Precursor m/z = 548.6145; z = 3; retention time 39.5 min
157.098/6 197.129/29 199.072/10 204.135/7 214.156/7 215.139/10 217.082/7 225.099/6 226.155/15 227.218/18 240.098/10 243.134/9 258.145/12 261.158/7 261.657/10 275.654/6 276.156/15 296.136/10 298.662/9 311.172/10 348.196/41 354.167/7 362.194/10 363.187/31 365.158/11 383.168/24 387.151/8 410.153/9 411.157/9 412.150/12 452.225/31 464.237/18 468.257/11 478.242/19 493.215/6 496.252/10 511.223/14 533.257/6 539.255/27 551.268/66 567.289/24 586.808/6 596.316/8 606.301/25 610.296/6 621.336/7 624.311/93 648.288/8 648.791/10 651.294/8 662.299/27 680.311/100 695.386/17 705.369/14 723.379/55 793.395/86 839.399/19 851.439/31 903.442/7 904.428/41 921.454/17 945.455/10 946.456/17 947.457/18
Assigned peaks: y2+ +EK = 276.156 | y3+ +S = 363.187 | y4+ +T = 464.237 | y5+ +S = 551.268 | y6+ +E = 680.311 | y7+ +I = 793.395 | y8+ +Q = 921.454 | b3+ +GTH = 296.136 | b4+ +S = 383.168 | b5+ +I = 496.252 | b6+ +A = 567.289 | b7+ +G = 624.311 | b8+ +V = 723.379 | b8++ = 362.194 | b9+ +Q = 851.439 | y2-H2O+ = 258.145 | y5-H2O+ = 533.257 | y6-H2O+ = 662.299 | y8-H2O+ = 903.442 | y8-NH3+ = 904.428 | y8-H2O++ = 452.225 | b4-H2O+ = 365.158 | b5-H2O+ = 478.242 | b7-H2O+ = 606.301 | b8-H2O+ = 705.369 | a5+ = 468.257 | a7+ = 596.316 | a8+ = 695.386 | internal GV = 157.098 | internal ES-H2O = 199.072 | internal IE-CO = 215.139 | internal ES = 217.082 | internal HS = 225.099 | internal IE = 243.134
Putative IDs:
#1 GTHSIAGVQIESTSEK (0.99)
Calculated mass: 1642.8162 Da; Precursor error: +3.3 ppm; Share of listed intensity explained: 70%; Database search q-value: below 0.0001; Protein match: Plectin (pleca, A0A8M9P1W1); Residues: 3230-3245; Taxon: Danio rerio; Measured neutral mass: 1642.822 Da; Residues the ladder does not order: G1-H3, E15-K16

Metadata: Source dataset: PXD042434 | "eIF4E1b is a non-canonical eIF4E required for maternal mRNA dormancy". The sample derives from Danio rerio. Digest: trypsin. Which fragmentation method? HCD.